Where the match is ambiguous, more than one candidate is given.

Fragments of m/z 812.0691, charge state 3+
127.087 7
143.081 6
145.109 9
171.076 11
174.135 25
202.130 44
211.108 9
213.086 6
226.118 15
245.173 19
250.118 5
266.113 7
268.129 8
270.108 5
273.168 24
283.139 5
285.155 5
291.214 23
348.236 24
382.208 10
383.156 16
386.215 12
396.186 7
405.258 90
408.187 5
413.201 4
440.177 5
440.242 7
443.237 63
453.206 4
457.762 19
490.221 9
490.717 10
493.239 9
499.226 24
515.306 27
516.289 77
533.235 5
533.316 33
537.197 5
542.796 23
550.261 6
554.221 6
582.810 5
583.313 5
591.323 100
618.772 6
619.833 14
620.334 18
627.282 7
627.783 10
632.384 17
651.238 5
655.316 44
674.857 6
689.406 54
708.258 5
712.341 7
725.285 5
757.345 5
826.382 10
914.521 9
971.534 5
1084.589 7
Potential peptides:
  (itraq4)-GAP(ox)GPDGNNGAQGPP(ox)GPQGVQGGK(itraq4)	90%
Formula: C95[13C]6H160N32[15N]2O36
Theoretical neutral mass: 2433.1876 Da
Residues whose order the peaks leave open: P5-D6, N9-Q12, P17-Q18
Fragment matches: 291.214 is y1; 348.236 is y2; 405.258 is y3; 533.316 is y4; 632.384 is y5; 689.406 is y6; 914.521 is y8; 457.762 is y8^2+; 971.534 is y9; 1084.589 is y10; 542.796 is y10^2+; 591.323 is y11^2+; 619.833 is y12^2+; 202.130 is b1; 273.168 is b2; 386.215 is b3; 443.237 is b4; 655.316 is b6; 712.341 is b7; 826.382 is b8; 515.306 is y4-18; 516.289 is y4-17; 582.810 is y11-17^2+; 174.135 is a1; 245.173 is a2; 143.081 is P(ox)G-28 internal; 171.076 is P(ox)G internal; 211.108 is PP(ox) internal; 213.086 is PD internal; 226.118 is PQ internal; 268.129 is P(ox)GP internal; 270.108 is GPD internal; 283.139 is QGP internal; 285.155 is QGV internal; 382.208 is PQGV internal; 383.156 is P(ox)GPD internal; 396.186 is QGPP(ox) internal; 440.177 is P(ox)GPDG internal; 453.206 is P(ox)GPQG internal; 493.239 is PP(ox)GPQ internal; 550.261 is PP(ox)GPQG internal; 554.221 is P(ox)GPDGN internal; 145.109 is intact tag; 583.313 is y11-17^2+ iso1; 620.334 is y12^2+ iso1

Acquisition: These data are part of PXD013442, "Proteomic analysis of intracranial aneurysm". Sampled organism(s): Homo sapiens. The peptides result from digestion with trypsin. MS2 spectra: HCD, acquired on LTQ Orbitrap.